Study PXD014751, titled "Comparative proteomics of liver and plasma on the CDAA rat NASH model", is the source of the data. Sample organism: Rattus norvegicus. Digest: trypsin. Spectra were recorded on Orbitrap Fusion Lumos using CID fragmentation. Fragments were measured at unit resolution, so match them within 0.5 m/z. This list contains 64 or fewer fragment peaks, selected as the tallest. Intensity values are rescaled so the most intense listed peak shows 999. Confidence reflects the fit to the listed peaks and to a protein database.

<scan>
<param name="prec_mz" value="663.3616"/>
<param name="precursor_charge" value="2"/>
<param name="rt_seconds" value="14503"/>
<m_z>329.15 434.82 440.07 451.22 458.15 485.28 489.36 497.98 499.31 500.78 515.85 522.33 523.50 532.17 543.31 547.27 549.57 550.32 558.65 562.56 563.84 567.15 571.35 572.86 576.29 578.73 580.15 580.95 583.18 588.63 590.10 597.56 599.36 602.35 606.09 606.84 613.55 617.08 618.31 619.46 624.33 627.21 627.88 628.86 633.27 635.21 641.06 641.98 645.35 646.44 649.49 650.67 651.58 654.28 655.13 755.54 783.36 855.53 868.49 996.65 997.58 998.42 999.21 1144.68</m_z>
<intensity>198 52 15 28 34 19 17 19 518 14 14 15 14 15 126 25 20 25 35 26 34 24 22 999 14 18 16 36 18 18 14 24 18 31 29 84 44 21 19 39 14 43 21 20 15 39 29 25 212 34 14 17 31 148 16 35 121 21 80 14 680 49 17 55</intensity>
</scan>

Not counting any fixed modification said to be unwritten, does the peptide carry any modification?
The answer is yes: a TMT 6/10/11-plex tag on the N-terminus.

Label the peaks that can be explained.
458.15 is y3 | 571.35 is y4 | 783.36 is y6 | 543.31 is b3 | 755.54 is b5 | 868.49 is b6 | 1144.68 is b8 | 329.15 is y2 or b1 | 997.58 is y8 or b7 | 654.28 is parent-H2O++

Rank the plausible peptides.
(+229.16)-VTLPDLEFY
How sure: almost certain

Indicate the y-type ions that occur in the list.
y3, y4 and y6.

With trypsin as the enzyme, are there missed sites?
No, none.

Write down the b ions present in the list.
b3, b5, b6 and b8.

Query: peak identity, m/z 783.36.
m/z 783.36 is due to y6, that is, the last 6 residues (PDLEFY), charge 1+.